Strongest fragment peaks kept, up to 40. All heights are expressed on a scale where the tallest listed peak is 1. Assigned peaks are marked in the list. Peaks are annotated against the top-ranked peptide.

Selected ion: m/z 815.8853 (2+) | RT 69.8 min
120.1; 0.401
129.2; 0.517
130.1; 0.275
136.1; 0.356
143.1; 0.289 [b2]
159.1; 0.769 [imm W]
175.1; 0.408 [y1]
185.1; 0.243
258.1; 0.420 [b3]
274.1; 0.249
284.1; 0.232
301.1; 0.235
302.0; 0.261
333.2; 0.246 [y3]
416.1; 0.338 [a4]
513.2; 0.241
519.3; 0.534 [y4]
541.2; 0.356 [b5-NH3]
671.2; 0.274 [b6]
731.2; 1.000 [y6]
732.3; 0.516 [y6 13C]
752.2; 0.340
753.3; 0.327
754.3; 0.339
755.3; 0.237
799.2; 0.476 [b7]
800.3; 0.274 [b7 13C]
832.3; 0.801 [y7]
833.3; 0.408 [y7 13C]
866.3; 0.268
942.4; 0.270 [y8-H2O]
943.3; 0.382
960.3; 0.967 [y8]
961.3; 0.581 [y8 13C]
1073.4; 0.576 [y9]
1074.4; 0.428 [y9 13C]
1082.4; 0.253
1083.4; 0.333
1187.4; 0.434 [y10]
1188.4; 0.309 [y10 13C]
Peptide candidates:
* AADWNLQTPDWTGR: confident
Chemical formula: C72H103N21O23
Theoretical neutral mass: 1629.7536 Da
Intensity explained: 66%
Order not fixed by the main ion series: P9-D10, T12-G13

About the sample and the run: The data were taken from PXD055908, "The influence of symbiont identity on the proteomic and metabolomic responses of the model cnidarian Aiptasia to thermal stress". The sample originates from Exaiptasia diaphana. Digestion: trypsin. Data were collected with HCD fragmentation on Orbitrap Fusion Lumos. Fragment tolerance: 0.5 m/z.